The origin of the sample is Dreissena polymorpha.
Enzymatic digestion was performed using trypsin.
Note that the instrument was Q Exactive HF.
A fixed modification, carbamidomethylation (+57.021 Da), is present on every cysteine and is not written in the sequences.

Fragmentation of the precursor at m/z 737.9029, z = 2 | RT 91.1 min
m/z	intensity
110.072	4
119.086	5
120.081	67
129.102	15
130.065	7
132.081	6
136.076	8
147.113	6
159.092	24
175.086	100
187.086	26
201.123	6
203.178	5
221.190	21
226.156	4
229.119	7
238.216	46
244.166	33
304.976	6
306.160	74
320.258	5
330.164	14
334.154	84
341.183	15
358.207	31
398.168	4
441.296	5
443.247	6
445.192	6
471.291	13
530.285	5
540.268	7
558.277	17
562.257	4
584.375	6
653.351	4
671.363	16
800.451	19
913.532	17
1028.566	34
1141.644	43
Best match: FWLDITDLLNPK
Confidence: toss-up
Other possibilities: FWIDITDLLNPK (toss-up)
Precursor neutral mass: 1473.791 Da
Annotated peaks under the best match: 120.081: immonium F, 129.102: y1-H2O, 147.113: y1, 159.092: immonium W, 201.123: internal LD-CO, 226.156: y2-H2O, 229.119: internal LD, 244.166: y2, 306.160: a2, 330.164: internal DIT, 334.154: b2, 341.183: y3-NH3, 358.207: y3, 443.247: internal LDIT, 445.192: internal DITD, 471.291: y4, 584.375: y5, 800.451: y7, 913.532: y8, 1028.566: y9, 1141.644: y10